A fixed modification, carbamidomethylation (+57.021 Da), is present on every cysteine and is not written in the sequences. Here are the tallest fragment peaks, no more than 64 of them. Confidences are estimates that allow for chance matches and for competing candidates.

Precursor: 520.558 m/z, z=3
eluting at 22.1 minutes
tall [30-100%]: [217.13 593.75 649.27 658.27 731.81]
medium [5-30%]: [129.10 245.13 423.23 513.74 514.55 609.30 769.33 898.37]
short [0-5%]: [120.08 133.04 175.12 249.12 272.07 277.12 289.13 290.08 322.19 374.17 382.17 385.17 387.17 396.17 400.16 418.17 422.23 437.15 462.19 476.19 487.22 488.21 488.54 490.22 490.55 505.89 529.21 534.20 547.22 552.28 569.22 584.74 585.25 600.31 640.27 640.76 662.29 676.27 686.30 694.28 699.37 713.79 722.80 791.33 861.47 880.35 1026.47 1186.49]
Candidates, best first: {"PFECKECGETFR": "99%"}
PTMs: only the fixed ones
Theoretical neutral mass: 1558.6544 Da
Share of listed intensity explained: 91%
Cleavages seen: 11 of 11
Ion assignments:
y1	175.12
y2	322.19
y3	423.23
y4	552.28
y5	609.30
y6	769.33
y6(2+)	385.17
y7	898.37
y8	1026.47
y8(2+)	513.74
y9	1186.49
y9(2+)	593.75
y10(2+)	658.27
y11(2+)	731.81
y11(3+)	488.21
b2	245.13
b3	374.17
b4	534.20
b5	662.29
b6	791.33
b6(2+)	396.17
b7(2+)	476.19
b9(2+)	569.22
y9-H2O(2+)	584.74
y10-H2O(2+)	649.27
y11-H2O(2+)	722.80
b6-H2O(2+)	387.17
a2	217.13
precursor-H2O(3+)	514.55
int. TF	249.12
int. EC-H2O	272.07
int. FE	277.12
int. CK	289.13
int. EC	290.08
int. ECK-H2O	400.16
int. ECK	418.17
int. FEC	437.15
int. ECKE	547.22
immonium F	120.08
immonium C(cam)	133.04
y11(3+) 13C	488.54
y9-H2O(2+) 13C	585.25

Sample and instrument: The sample: run type: standard. Fragmentation was carried out by HCD. Source: synthetic peptides.